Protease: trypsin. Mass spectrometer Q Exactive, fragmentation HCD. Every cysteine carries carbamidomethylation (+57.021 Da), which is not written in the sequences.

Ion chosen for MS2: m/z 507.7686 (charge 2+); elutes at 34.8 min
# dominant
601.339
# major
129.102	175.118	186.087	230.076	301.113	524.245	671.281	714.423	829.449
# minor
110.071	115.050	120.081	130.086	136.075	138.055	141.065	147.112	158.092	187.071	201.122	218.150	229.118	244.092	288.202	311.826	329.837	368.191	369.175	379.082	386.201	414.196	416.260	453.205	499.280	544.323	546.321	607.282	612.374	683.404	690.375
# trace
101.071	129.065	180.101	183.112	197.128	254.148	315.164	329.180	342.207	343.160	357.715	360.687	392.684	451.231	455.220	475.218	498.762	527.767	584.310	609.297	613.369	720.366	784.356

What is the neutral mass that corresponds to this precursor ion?
Using (m/z − 1.00728) × 2, the mass is 1013.523 Da.

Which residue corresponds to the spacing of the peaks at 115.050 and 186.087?
The residue matching the gap of 71.037 is alanine (A), residue mass 71.037.

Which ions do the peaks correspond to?
601.339 y_5
301.113 b_4
175.118 y_1
714.423 y_6
186.087 b_3
829.449 y_7
201.122 int DI-CO
386.201 a_5
115.050 b_2
453.205 b_6-H2O
544.323 y_4
414.196 b_5
416.260 y_3
288.202 y_2
244.092 int GAD
158.092 a_3
187.071 int AD
229.118 int DI
584.310 y_5-NH3
129.065 int GA
357.715 y_6^2
101.071 imm. Q
498.762 precursor-H2O^2

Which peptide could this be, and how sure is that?
GGADIGQQIR
Match confidence: high, 99%

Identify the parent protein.
ATP-dependent RNA helicase DDX3X (DDX3X, O00571), residues 302 to 311; the same sequence is also encoded elsewhere (other genes: 1).